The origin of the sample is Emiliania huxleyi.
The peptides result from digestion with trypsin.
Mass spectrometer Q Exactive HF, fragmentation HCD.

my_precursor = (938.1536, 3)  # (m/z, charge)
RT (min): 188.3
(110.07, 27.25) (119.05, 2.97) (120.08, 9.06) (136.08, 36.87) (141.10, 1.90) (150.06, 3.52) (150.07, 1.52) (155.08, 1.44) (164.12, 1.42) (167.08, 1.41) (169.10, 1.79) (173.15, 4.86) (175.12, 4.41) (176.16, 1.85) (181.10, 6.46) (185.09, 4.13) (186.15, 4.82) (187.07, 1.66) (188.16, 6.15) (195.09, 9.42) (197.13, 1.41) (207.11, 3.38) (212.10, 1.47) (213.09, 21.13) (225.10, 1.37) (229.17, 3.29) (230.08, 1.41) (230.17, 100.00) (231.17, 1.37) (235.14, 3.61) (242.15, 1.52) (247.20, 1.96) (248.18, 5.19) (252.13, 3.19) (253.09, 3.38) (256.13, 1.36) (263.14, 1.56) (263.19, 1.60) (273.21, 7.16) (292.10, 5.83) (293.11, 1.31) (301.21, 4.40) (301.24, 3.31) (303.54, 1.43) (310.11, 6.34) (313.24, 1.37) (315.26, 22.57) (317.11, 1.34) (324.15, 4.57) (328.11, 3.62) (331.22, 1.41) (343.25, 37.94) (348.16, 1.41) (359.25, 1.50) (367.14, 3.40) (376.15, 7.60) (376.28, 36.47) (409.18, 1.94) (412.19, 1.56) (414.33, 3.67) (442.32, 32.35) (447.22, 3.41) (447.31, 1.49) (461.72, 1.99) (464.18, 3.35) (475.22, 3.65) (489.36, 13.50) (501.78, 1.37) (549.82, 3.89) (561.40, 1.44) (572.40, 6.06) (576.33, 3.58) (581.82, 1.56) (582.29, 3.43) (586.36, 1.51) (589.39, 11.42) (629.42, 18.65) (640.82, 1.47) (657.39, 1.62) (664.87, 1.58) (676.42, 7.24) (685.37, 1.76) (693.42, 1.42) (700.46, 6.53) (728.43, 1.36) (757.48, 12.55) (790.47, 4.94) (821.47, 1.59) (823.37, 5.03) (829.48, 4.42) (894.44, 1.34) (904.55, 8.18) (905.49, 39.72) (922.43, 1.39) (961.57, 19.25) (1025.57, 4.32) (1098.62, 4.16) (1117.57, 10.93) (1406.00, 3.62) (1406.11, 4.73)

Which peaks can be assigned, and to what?
y1 = 376.28 | y2 = 489.36 | y4 = 693.42 | y6 = 821.47 | y8 = 1025.57 | y9++ = 581.82 | b1 = 343.25 | b2 = 442.32 | b3 = 589.39 | b4 = 676.42 | b5 = 790.47 | b6 = 905.49 | b8 = 1117.57 | b14++ = 894.44 | y1-NH3 = 359.25 | y3-CH4SO = 572.40 | y4-CH4SO = 629.42 | y5-CH4SO = 700.46 | y6-CH4SO = 757.48 | y7-CH4SO = 904.55 | y8-CH4SO = 961.57 | y9-CH4SO = 1098.62 | y9-CH4SO++ = 549.82 | a1 = 315.26 | a2 = 414.33 | a3 = 561.40 | int(DP-CO) = 185.09 | int(HG) = 195.09 | int(DP) = 213.09 | int(DH-CO) = 225.10 | int(ND) = 230.08 | int(YV-CO) = 235.14 | int(DH) = 253.09 | int(YV) = 263.14 | int(GDH) = 310.11 | int(SND) = 317.11 | int(DPD) = 328.11 | int(GDHG) = 367.14 | int(PDY) = 376.15 | int(VGDH) = 409.18 | int(FSND) = 464.18 | int(PDYV) = 475.22 | imm H = 110.07 | imm F = 120.08 | imm Y = 136.08 | tag ion = 230.17

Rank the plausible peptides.
#1 (tmt)-IVFSNDPDYVVGDHGFGAGM(ox)LK(tmt) (0.99)

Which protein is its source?
Light harvesting protein (EHUX00137_LOCUS22403, A0A6V2SE28), residues 167 to 188 (shared; other genes: 1).

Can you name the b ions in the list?
b1, b2, b3, b4, b5, b6, b8 and b14.

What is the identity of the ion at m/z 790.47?
The signal at m/z 790.47 is annotated b5: the first 5 residues (IVFSN), charge 1+.

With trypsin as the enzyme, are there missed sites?
Zero.